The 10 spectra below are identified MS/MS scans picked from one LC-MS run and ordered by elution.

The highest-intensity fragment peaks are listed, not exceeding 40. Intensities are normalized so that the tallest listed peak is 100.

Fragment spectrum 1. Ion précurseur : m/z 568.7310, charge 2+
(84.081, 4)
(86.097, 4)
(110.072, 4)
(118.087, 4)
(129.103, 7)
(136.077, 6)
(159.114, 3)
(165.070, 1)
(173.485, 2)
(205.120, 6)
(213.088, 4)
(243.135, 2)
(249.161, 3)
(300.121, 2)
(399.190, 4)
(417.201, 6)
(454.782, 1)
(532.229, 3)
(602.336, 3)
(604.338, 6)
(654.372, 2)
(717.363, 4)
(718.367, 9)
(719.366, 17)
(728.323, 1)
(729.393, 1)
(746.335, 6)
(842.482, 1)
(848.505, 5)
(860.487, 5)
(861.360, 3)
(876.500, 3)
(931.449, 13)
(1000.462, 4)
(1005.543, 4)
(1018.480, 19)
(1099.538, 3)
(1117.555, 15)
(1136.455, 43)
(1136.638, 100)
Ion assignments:
746.335  y6
861.360  y7
728.323  y6-H2O
1136.455  precursor
110.072  Imm-H
Peptide: M[Oxidation]QDPNFHTM
Confidence: very likely
Error: +4.2 ppm | Backbone bonds with an ion: 2 of 8 | Organism: Homo sapiens
Probable co-eluting peptide: KLM[Oxidation]NVDPDSV, 2+, precursor 567.28. Ions: y1 118.087, y2 205.120, y4 417.201, y5 532.229, b5 602.336, b6 717.363

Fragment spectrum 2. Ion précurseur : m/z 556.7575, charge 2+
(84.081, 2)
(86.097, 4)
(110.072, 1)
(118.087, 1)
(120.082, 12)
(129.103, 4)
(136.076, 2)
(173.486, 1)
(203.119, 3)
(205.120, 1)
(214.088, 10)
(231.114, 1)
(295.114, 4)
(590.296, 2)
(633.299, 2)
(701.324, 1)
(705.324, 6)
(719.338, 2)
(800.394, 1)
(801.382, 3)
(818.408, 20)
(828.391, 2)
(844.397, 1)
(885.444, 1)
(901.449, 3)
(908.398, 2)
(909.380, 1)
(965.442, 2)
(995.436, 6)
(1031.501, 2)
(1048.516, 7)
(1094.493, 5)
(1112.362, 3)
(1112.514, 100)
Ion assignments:
118.087  y1
205.120  y2
590.296  y5
705.324  y6
818.408  y7
965.442  y8
295.114  b2
908.398  b7
995.436  b8
800.394  y7-H2O
801.382  y7-NH3
901.449  y8-CH4SO
231.114  b2-CH4SO
844.397  b7-CH4SO
1112.514  precursor
86.097  Imm-L/I
120.082  Imm-F
Peptide: FM[Oxidation]IDRDNSV
Confidence: near certain
Error: +3.3 ppm | Backbone bonds with an ion: 6 of 8 | Organism: Homo sapiens

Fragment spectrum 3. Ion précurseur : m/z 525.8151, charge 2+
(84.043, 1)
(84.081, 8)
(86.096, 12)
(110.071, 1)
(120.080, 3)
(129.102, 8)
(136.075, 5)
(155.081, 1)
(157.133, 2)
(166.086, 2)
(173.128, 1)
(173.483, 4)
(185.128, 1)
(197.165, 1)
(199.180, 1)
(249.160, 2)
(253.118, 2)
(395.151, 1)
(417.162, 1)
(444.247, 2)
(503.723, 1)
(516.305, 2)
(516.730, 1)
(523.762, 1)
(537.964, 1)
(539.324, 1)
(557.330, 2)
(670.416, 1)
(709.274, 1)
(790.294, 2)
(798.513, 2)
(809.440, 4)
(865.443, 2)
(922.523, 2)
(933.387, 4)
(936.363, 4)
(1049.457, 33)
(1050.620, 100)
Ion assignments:
166.086  y1
253.118  y2
809.440  y7
922.523  y8
444.247  b4
798.513  b7
1050.620  precursor
84.081  Imm-K-NH3
86.096  Imm-L/I
120.080  Imm-F
Peptide: KLSDKLLSF
Confidence: very likely
Error: +3.4 ppm | Backbone bonds with an ion: 5 of 8 | Organism: Homo sapiens

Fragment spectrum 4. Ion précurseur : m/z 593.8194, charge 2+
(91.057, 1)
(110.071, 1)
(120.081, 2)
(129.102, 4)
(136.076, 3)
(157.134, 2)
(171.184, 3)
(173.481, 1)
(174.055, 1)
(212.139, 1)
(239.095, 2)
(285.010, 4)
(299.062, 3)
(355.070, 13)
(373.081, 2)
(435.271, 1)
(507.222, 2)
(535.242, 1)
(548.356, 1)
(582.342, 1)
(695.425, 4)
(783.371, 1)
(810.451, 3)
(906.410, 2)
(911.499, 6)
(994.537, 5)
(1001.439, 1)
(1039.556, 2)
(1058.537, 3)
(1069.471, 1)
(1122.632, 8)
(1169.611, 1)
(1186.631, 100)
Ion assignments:
435.271  y3
582.342  y4
695.425  y5
810.451  y6
911.499  y7
1058.537  y8
994.537  y8-CH4SO
212.139  b2-CH4SO
1186.631  precursor
120.081  Imm-F
Peptide: KM[Oxidation]TDLFIRF
Confidence: very likely
Error: +2.2 ppm | Backbone bonds with an ion: 6 of 8 | Organism: Homo sapiens

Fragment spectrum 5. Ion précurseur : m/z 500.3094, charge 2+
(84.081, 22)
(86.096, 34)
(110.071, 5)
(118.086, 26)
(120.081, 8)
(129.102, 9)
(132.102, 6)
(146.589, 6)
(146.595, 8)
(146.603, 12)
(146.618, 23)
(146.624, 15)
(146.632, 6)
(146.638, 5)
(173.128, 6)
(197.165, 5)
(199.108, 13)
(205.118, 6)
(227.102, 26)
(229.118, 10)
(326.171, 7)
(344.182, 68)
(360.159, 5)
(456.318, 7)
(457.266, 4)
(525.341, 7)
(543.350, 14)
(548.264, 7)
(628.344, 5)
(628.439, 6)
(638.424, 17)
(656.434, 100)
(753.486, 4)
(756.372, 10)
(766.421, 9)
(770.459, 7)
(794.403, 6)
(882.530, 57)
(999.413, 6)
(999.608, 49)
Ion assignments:
118.086  y1
344.182  y3
457.266  y4
770.459  y7
456.318  b4
543.350  b5
656.434  b6
753.486  b7
882.530  b8
229.118  y2-H2O
326.171  y3-H2O
525.341  b5-H2O
638.424  b6-H2O
628.439  a6
999.608  precursor
199.108  internal PE-CO
227.102  internal PE
84.081  Imm-K-NH3
86.096  Imm-L/I
Peptide: KTLLSIPEV
Confidence: near certain
Error: +3.0 ppm | Backbone bonds with an ion: 6 of 8 | Organism: Homo sapiens

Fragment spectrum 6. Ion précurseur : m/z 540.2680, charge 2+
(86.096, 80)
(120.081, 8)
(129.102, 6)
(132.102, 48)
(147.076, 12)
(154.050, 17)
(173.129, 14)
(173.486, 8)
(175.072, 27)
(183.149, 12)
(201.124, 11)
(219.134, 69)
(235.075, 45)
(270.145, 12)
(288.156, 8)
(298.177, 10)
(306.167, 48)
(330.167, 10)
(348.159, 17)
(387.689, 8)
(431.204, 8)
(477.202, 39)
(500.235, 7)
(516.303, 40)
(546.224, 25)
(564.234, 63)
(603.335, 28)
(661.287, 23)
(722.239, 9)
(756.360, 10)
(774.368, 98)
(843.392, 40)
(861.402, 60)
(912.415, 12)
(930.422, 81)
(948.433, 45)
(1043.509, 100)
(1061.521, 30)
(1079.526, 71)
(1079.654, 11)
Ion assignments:
132.102  y1
219.134  y2
306.167  y3
516.303  y5
603.335  y6
235.075  b2
348.159  b3
477.202  b4
564.234  b5
661.287  b6
774.368  b7
861.402  b8
948.433  b9
201.124  y2-H2O
288.156  y3-H2O
500.235  b5-CH4SO
546.224  b5-H2O
756.360  b7-H2O
843.392  b8-H2O
930.422  b9-H2O
1079.526  precursor
147.076  internal SS-CO
175.072  internal SS
298.177  internal SPI
330.167  internal LES
86.096  Imm-L/I
Peptide: SM[Oxidation]LESPISSL
Confidence: near certain
Error: -0.2 ppm | Backbone bonds with an ion: 8 of 9 | Organism: Homo sapiens

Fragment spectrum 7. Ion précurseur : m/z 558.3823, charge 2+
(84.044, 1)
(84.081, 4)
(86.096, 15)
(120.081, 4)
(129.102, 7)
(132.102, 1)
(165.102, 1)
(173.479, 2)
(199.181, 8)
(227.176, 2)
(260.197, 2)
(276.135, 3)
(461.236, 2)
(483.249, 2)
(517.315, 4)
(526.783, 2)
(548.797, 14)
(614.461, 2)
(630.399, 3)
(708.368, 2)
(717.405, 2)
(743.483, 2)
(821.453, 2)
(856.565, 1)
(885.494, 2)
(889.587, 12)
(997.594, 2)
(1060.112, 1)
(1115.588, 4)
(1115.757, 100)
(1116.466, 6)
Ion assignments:
132.102  y1
260.197  y2
614.461  y5
889.587  y7
227.176  b2
630.399  b5
743.483  b6
856.565  b7
199.181  a2
1115.757  precursor
517.315  internal IFQK
84.044  Imm-Q-NH3
84.081  Imm-K-NH3
86.096  Imm-L/I
120.081  Imm-F
Peptide: LIFQKIIKL
Confidence: near certain
Error: +2.0 ppm | Backbone bonds with an ion: 6 of 8

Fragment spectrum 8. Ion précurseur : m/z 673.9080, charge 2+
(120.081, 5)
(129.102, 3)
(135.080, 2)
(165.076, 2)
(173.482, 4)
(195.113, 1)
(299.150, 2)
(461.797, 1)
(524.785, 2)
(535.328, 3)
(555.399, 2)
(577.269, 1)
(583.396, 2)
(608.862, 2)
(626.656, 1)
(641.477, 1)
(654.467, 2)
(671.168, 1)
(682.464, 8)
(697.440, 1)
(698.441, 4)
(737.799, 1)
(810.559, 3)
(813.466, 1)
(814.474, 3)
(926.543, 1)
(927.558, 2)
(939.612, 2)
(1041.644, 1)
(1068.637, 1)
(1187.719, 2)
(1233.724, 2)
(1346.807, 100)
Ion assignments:
583.396  b5
682.464  b6
810.559  b7
939.612  b8
1068.637  b9
461.797  b8-NH3^2
555.399  a5
654.467  a6
1346.807  precursor
120.081  Imm-F
Peptide: RLLSLVKEEFL
Confidence: very likely
Error: +3.3 ppm | Backbone bonds with an ion: 5 of 10 | Organism: Homo sapiens

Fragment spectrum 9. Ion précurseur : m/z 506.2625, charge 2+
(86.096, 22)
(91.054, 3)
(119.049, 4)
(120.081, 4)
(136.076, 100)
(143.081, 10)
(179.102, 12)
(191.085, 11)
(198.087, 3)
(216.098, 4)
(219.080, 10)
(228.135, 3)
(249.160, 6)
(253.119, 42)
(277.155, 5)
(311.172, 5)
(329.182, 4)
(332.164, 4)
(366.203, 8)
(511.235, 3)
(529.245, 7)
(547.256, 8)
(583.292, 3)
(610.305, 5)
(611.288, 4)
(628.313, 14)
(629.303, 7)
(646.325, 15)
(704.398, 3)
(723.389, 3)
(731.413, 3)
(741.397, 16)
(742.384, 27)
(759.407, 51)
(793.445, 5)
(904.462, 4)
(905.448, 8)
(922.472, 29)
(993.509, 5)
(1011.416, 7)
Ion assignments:
253.119  y2
366.203  y3
793.445  y7
219.080  b2
332.164  b3
547.256  b5
646.325  b6
759.407  b7
922.472  b8
529.245  b5-H2O
628.313  b6-H2O
629.303  b6-NH3
741.397  b7-H2O
742.384  b7-NH3
904.462  b8-H2O
905.448  b8-NH3
191.085  a2
731.413  a7
198.087  internal NT-H2O
216.098  internal NT
228.135  internal LN
249.160  internal LY-CO
277.155  internal LY
311.172  internal LNT-H2O
329.182  internal LNT
86.096  Imm-L/I
136.076  Imm-Y
Peptide: SMLNTVLYA
Confidence: near certain
Error: -0.2 ppm | Backbone bonds with an ion: 6 of 8 | Organism: Homo sapiens

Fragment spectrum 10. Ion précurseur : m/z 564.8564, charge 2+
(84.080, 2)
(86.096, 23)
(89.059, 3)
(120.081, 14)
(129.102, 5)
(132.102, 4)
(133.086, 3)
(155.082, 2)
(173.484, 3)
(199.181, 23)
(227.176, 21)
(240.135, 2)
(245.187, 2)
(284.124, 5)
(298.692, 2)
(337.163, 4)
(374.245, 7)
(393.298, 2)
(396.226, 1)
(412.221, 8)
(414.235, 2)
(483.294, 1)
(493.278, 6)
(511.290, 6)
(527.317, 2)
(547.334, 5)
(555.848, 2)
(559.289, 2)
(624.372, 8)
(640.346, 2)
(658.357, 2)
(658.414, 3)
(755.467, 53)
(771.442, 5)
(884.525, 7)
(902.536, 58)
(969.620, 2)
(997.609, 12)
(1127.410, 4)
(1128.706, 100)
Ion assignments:
132.102  y1
245.187  y2
658.414  y6
755.467  y7
902.536  y8
227.176  b2
374.245  b3
884.525  b8
997.609  b9
199.181  a2
969.620  a9
555.848  precursor-H2O^2
1128.706  precursor
155.082  internal PG
284.124  internal PGE
412.221  internal PGEK
414.235  internal GEKV
511.290  internal PGEKV
624.372  internal PGEKVL
84.080  Imm-K-NH3
86.096  Imm-L/I
120.081  Imm-F
Peptide: LIFPGEKVLL
Confidence: near certain
Error: +2.5 ppm | Backbone bonds with an ion: 5 of 9 | Organism: Homo sapiens

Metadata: Sample species: Homo sapiens. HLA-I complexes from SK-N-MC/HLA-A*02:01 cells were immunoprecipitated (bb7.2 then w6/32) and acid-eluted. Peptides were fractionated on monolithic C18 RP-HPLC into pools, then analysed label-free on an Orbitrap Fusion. Sample details: run type: fraction series; strain: SK-N-MC expressing HLA-A*02:01; material: cells; health: Ewing sarcoma; treatment: untreated; extract: HLA class I peptides (bb7.2 immunoprecipitation); fraction: 7. Digestion protocol: none (no protease). For these measurements the instrument was Orbitrap Fusion.